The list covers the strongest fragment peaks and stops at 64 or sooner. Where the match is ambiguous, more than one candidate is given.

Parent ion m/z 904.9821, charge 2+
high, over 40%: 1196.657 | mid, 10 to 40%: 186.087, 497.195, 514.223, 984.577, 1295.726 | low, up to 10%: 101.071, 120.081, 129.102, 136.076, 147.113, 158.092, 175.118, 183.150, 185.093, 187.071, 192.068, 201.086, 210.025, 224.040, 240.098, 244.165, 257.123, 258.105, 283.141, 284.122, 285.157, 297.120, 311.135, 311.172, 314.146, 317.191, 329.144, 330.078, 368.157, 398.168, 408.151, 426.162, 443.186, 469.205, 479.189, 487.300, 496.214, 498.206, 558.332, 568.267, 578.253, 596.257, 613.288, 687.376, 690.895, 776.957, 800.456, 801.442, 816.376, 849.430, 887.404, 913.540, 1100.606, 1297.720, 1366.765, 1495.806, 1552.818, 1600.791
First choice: NAAGEAVPDALIEAGIAAR 0.99
Mods: none
Formula: C77H129N23O27
Monoisotopic mass: 1807.9428 Da
Backbone bonds with an ion: 14 of 18
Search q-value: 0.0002
Matched peaks: y1 175.118, y3 317.191, y5 487.300, y6 558.332, y7 687.376, y8 800.456, y9 913.540, y10 984.577, y12 1196.657, y13 1295.726, y14 1366.765, y15 1495.806, y16 1552.818, b2 186.087, b3 257.123, b4 314.146, b5 443.186, b6 514.223, b7 613.288, b3-NH3 240.098, b4-NH3 297.120, b5-NH3 426.162, b6-H2O 496.214, b6-NH3 497.195, b7-NH3 596.257, a2 158.092, int. GE 187.071, int. EA 201.086, int. AGE 258.105, int. PDA 284.122, int. AAGE 329.144

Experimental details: Proteolysis was carried out with trypsin. Tandem mass spectra were obtained on Q Exactive HF.